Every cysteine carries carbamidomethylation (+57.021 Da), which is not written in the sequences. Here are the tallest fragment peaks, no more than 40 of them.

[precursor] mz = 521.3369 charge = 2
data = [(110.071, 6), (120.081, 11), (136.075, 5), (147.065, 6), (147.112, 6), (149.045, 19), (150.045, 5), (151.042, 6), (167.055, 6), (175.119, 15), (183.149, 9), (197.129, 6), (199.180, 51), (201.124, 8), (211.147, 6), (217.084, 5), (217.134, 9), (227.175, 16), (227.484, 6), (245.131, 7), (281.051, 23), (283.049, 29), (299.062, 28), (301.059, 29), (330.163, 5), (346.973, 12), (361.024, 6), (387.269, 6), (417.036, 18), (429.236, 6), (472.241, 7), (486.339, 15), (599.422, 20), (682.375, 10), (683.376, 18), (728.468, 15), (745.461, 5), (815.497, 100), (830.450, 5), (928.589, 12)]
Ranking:
1. LLSELVVLR	99%
Mods: none
Theoretical neutral mass: 1040.6594 Da
Precursor error: -0.1 ppm
Share of listed intensity explained: 47%
Species: Bos taurus
Interpreted peaks: 815.50 (y(7)), 199.18 (a(2)), 599.42 (y(5)), 227.18 (b(2)), 728.47 (y(6)), 486.34 (y(4)), 175.12 (y(1)), 928.59 (y(8)), 201.12 (int. LS), 387.27 (y(3)), 429.24 (int. SELV), 330.16 (int. LSE)

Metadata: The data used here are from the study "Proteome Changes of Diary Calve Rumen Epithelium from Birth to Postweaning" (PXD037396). Sample from Bos taurus. Proteins were cut into peptides with trypsin. Setup: Q Exactive HF, HCD.